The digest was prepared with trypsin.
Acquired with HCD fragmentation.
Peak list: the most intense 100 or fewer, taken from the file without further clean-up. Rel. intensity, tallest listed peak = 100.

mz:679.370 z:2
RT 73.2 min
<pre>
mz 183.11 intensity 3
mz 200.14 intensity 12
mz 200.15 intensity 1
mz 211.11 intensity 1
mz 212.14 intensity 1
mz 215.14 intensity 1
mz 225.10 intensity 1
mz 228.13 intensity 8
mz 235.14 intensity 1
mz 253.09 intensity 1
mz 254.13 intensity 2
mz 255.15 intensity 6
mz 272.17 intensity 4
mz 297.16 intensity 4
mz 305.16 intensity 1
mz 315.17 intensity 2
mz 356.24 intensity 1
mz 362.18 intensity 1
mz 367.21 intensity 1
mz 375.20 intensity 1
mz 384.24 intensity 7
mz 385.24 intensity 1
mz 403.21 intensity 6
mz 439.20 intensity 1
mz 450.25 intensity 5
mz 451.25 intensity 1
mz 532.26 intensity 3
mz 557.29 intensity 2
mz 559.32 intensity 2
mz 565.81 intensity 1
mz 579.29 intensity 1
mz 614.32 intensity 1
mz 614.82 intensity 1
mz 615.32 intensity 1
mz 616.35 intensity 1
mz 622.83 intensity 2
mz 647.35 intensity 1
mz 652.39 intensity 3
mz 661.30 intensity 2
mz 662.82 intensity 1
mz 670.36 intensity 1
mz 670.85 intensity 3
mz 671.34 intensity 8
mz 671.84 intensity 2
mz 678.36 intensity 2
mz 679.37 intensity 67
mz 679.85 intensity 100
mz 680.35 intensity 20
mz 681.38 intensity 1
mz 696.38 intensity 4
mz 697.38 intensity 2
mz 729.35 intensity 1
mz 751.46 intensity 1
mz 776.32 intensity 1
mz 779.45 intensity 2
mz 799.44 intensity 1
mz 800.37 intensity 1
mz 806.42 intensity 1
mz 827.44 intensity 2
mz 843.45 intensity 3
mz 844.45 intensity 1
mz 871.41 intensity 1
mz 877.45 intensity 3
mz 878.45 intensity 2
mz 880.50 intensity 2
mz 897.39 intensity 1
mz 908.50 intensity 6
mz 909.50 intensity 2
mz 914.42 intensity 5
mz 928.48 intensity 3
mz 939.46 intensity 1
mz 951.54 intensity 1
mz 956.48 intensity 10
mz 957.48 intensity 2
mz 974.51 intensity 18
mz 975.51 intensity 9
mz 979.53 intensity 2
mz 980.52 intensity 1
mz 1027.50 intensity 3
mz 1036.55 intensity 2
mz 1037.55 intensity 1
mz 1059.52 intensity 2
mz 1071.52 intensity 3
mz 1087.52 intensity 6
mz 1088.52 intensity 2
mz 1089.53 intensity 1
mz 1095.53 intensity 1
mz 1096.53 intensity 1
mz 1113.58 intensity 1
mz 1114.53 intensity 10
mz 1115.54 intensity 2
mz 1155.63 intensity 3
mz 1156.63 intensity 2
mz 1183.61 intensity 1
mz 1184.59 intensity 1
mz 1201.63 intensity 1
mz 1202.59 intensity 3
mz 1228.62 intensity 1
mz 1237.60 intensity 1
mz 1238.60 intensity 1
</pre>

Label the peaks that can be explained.
p++: 679.37
y9: 974.51
a2: 200.14
y9 iso1: 975.51
b2: 228.13
b3: 384.24
b8: 908.50
y4: 450.25
internal PAQ: 297.16
a11: 1155.63
y8: 877.45
b10: 1036.55
a11 iso1: 1156.63
b8 iso1: 909.50
a8: 880.50
y11++: 622.83
y10-NH3++: 557.29
b9: 979.53
b7: 779.45
y8 iso1: 878.45
y11-NH3++: 614.32
y5: 579.29
b2-NH3: 211.11
p-H2O++: 670.36
b10 iso1: 1037.55
y2-NH3: 305.16
b3 iso1: 385.24
y7: 806.42
a3: 356.24
a7: 751.46
y10-NH3: 1113.58
y10++: 565.81
b3-NH3: 367.21
b11: 1183.61
y11-NH3++ iso1: 614.82
y4 iso1: 451.25
y3-NH3: 362.18

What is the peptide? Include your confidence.
LNRPAQVEAGFR
Assignment confidence: very high, 99%
Not ruled out: none close

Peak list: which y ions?
y4, y5, y7, y8, y9, y10 and y11.